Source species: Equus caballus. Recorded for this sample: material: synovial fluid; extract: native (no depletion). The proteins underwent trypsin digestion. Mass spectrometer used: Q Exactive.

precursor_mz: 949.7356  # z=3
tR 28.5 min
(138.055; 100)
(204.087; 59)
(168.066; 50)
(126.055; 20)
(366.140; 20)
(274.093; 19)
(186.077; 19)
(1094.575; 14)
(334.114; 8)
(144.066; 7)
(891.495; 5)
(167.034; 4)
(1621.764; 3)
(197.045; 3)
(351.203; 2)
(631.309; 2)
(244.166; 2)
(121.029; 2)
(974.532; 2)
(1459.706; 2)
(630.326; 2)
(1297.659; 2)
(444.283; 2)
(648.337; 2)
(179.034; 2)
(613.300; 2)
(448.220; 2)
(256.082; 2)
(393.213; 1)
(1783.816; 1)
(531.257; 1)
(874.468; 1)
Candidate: YANVSLPK carrying about 1955 Da of N-glycan of unsettled composition, taking the precursor as the M+1 isotope peak [90%]
Marked peaks:
- HexNAc fragment oxonium, 138.055
- HexNAc oxonium, 204.087
- HexNAc-2H2O oxonium, 168.066
- HexHexNAc oxonium, 366.140
- NeuAc-H2O oxonium, 274.093
- HexNAc-H2O oxonium, 186.077
- Y1, 1094.575
- HexNAc fragment oxonium, 144.066
- Y0, 891.495
- Y4, 1621.764
- b6-NH3, 631.309
- y2, 244.166
- Y3, 1459.706
- b6-H2O, 630.326
- Y2, 1297.659
- y4, 444.283
- b6, 648.337
- b4, 448.220
- Y5, 1783.816